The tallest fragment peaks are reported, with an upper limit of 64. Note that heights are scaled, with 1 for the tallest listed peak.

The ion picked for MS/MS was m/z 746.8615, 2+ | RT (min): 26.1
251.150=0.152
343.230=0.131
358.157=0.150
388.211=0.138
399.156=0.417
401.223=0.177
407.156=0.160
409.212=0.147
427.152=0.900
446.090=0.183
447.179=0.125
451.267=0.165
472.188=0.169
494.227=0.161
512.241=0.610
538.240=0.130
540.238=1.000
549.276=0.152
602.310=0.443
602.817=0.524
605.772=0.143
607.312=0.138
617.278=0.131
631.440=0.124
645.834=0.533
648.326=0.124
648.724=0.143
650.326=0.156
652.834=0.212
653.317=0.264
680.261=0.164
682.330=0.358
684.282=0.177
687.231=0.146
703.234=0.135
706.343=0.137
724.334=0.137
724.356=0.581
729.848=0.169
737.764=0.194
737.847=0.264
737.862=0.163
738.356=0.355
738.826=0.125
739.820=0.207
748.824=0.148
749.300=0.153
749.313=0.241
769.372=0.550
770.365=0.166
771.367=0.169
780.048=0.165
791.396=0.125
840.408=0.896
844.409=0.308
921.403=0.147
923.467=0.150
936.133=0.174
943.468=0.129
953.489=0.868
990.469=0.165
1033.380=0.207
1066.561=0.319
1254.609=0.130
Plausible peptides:
* SDSHLLASFETGTK 0.99
Formula: C64H101N17O24
Calculated monoisotopic mass: 1491.7205 Da
Explained intensity: 56%
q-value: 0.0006
Precursor neutral mass: 1491.708 Da
Order not fixed by the main ion series: S1-D2, F9-K14
Assignments:
251.150  internal HL
388.211  y_4-H2O
399.156  a_4
427.152  b_4
512.241  a_5
540.238  b_5
602.310  y_11++
602.817  y_11++ isotope
645.834  y_12++
653.317  b_6
682.330  y_6
706.343  b_7-H2O
724.356  b_7
737.862  parent-H2O++
738.356  parent-NH3++
769.372  y_7
840.408  y_8
953.489  y_9
1066.561  y_10

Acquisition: The digestion used trypsin. Acquisition instrument: timsTOF Pro.